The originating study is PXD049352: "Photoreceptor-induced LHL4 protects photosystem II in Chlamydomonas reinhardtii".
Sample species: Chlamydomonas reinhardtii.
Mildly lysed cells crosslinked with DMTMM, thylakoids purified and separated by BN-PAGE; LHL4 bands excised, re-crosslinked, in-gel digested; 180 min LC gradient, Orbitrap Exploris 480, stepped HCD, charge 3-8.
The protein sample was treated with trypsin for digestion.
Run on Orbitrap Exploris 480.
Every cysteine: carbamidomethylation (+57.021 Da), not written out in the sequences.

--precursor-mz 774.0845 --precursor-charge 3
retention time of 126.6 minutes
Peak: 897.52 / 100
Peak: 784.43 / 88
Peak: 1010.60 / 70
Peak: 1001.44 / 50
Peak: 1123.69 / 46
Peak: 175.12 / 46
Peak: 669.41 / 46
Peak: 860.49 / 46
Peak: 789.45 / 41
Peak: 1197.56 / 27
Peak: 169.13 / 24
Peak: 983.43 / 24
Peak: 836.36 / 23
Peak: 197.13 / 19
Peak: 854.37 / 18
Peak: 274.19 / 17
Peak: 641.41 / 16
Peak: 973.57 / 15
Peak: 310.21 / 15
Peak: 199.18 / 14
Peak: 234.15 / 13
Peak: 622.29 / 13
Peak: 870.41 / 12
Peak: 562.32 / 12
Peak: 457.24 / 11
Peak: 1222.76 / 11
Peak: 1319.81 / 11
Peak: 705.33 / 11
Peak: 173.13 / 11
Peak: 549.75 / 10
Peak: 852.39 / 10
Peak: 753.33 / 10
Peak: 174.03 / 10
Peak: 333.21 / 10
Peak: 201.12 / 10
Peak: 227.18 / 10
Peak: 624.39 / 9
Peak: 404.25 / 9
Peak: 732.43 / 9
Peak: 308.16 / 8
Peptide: no peptide assigned
Observed mass: 2319.232 Da